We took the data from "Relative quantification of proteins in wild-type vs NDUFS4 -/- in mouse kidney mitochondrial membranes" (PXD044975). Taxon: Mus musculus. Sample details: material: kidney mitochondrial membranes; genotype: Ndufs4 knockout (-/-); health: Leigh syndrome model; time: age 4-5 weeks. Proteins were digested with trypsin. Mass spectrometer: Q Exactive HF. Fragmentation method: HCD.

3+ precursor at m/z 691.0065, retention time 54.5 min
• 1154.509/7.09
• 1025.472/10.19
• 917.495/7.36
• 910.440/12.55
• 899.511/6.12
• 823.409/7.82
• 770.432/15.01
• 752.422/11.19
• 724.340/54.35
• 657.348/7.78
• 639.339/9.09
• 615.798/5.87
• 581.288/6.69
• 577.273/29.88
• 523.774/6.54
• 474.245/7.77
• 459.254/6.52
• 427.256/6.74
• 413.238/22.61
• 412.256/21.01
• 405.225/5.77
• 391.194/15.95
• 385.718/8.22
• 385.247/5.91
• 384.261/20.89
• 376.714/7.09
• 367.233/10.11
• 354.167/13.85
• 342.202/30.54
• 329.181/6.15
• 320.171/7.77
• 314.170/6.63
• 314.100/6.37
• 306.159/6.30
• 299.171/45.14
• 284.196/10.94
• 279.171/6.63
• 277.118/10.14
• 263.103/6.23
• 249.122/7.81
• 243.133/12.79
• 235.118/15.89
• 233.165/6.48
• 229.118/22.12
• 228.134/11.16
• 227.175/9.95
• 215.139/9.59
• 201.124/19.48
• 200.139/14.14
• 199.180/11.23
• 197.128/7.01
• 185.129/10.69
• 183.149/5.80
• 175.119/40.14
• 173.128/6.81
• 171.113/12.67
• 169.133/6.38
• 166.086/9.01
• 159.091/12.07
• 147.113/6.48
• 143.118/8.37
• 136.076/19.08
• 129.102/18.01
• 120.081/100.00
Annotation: 120.081 = imm(F), 159.091 = imm(W), 175.119 = y1, 185.129 = internal AL, 197.128 = internal LT-H2O, 215.139 = internal LT, 235.118 = b2, 249.122 = internal FE-CO, 277.118 = internal FE, 320.171 = b6-H2O^2, 329.181 = b6^2, 354.167 = b3-H2O, 376.714 = b7-H2O^2, 385.718 = b7^2, 391.194 = y3, 459.254 = b8^2, 523.774 = b9^2, 577.273 = y4, 581.288 = b10^2, 615.798 = b11-H2O^2, 639.339 = b6-H2O, 657.348 = b6, 724.340 = y5, 752.422 = b7-H2O, 770.432 = b7, 823.409 = y6, 910.440 = y7, 917.495 = b8, 1025.472 = y8, 1154.509 = y9
Top hit: HPHALTLFEDSVFWTDR
Conf.: almost certain
Modified residues: none
Mass error: +0.8 ppm
Share of listed intensity explained: 52%
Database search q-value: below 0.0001
Protein match: Low-density lipoprotein receptor-related protein 2 (Lrp2, A2ARV4)
Precursor neutral mass: 2069.998 Da
Termini: one end was not made by the enzyme
Order not shown by the fragments: H1-P2, H3-T6, T15-D16